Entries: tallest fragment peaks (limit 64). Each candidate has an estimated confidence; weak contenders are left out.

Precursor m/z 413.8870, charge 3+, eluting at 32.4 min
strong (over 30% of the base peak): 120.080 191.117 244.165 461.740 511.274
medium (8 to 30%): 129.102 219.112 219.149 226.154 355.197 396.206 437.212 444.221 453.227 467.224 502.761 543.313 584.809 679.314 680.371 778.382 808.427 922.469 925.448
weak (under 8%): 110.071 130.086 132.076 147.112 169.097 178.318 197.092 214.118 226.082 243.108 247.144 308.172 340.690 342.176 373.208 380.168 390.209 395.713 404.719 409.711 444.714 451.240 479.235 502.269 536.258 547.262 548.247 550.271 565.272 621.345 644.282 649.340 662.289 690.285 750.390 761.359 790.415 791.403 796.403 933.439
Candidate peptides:
1. AFVNQHGLEPK - almost certain, 99%
Mass error: -1.3 ppm; Intensity explained: 82%; Neutral mass: 1238.639 Da; Order not fixed by the main ion series: G7-L8
Matched peaks:
110.07: immonium H
120.08: immonium F
129.10: y1-H2O
130.09: y1-NH3
147.11: y1
191.12: a2
214.12: VN internal
219.11: b2
219.15: FV-CO internal
226.15: y2-H2O
243.11: NQ internal
244.17: y2
247.14: FV internal
308.17: HGL internal
340.69: y6++
342.18: VNQ internal
355.20: y3-H2O
373.21: y3
380.17: NQH internal
390.21: y10+++
395.71: y7-H2O++
396.21: y7-NH3++
404.72: y7++
437.21: HGLE internal
453.23: y8-NH3++
461.74: y8++
479.24: VNQH internal
502.27: y9-H2O++
502.76: y9-NH3++
511.27: y9++
543.31: y5
584.81: y10++
680.37: y6
790.42: y7-H2O
791.40: y7-NH3
808.43: y7
922.47: y8

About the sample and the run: The study's record names Yarrowia lipolytica and Rhodotorula toruloides. Experimental condition: strain: IFO0880; material: cells; method: label-free data-dependent acquisition, Orbitrap Fusion Lumos. Digestion: trypsin. Fragmentation method: HCD.